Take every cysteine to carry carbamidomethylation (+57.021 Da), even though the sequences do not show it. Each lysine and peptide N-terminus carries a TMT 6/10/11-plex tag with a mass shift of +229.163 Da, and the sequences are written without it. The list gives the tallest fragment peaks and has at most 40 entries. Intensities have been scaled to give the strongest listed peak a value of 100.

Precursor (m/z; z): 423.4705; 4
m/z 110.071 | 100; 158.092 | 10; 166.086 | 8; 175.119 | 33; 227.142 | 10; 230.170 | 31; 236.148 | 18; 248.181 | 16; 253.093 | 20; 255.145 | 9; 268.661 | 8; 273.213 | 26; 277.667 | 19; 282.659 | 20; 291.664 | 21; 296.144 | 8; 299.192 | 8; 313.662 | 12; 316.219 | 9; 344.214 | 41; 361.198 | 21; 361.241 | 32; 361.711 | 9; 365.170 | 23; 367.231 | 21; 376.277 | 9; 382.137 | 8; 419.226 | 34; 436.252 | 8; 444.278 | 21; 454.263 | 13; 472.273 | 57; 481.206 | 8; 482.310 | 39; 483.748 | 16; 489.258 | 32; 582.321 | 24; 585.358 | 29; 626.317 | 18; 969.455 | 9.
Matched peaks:
175.119 y1
361.198 y2
489.258 y3
626.317 y4
313.662 y4^2+
969.455 y7
344.214 b1
472.273 b2
585.358 b3
361.711 b4^2+
419.226 b5^2+
483.748 b6^2+
158.092 y1-NH3
454.263 b2-H2O
316.219 a1
444.278 a2
253.093 int HD
382.137 int HDE
481.206 int HDEV
110.071 imm H
230.170 whole tag
Best candidate: NQLHDEVHQWR (confidence 0.99)
Modified residues: only the fixed ones | Chemical formula: C71[13C]4H112N23[15N]O21 | Theoretical neutral mass: 1689.8538 Da | Precursor mass error: -0.6 ppm | Explained intensity: 62% | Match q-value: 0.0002 | Residues the ladder does not order: none

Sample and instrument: Organisms in this study: Homo sapiens and Mus musculus. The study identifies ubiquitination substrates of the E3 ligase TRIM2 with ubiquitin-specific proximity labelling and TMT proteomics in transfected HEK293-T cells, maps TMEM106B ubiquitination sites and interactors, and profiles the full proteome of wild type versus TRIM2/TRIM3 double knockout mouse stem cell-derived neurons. Sample details: method: TMT isobaric labelling, high pH reversed-phase fractionation, nanoLC-MS/MS DDA; fraction: fraction 7. The peptides result from digestion with trypsin. Tandem mass spectra were obtained by HCD.